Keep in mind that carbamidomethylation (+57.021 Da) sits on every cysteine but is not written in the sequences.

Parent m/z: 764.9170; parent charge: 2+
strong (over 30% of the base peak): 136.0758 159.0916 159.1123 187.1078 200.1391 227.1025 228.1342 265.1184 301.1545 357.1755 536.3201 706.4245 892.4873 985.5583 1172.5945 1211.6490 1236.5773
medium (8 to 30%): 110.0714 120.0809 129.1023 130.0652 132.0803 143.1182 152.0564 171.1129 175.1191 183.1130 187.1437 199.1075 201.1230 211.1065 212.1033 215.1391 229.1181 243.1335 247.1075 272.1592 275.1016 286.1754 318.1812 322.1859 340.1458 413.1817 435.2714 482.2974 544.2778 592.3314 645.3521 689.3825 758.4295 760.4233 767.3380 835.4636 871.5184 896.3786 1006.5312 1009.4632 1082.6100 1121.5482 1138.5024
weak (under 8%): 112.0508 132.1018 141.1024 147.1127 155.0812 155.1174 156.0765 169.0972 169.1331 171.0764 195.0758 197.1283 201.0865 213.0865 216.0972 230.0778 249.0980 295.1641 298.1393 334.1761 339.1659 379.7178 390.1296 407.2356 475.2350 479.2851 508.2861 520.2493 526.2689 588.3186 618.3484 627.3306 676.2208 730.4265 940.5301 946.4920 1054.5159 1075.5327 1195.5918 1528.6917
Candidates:
- AVVHTHLLNPEWL (confident, 99%)
Modified residues: none
Matched intensity: 25%
Bonds covered: 10 of 12
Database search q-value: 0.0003
Residues whose order the peaks leave open: A1-V2, V3-H4
Annotation: 110.0714 (immonium H), 132.1018 (y1), 143.1182 (a2), 159.0916 (immonium W), 171.1129 (b2), 318.1812 (y2), 379.7178 (b7^2), 407.2356 (b4), 413.1817 (internal-PEW), 508.2861 (b5), 526.2689 (y4-H2O), 544.2778 (y4), 627.3306 (b6-H2O), 645.3521 (b6), 758.4295 (b7), 871.5184 (b8), 985.5583 (b9), 1082.6100 (b10), 1211.6490 (b11)

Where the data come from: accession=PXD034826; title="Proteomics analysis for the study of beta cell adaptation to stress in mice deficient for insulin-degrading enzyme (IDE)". The sample was prepared from Mus musculus. Conditions of this sample: strain: NOD; material: pancreatic islets. Digestion: trypsin. The measurements were made on timsTOF. Fragment peaks have been charge-reduced to 1+ wherever their charge could be determined.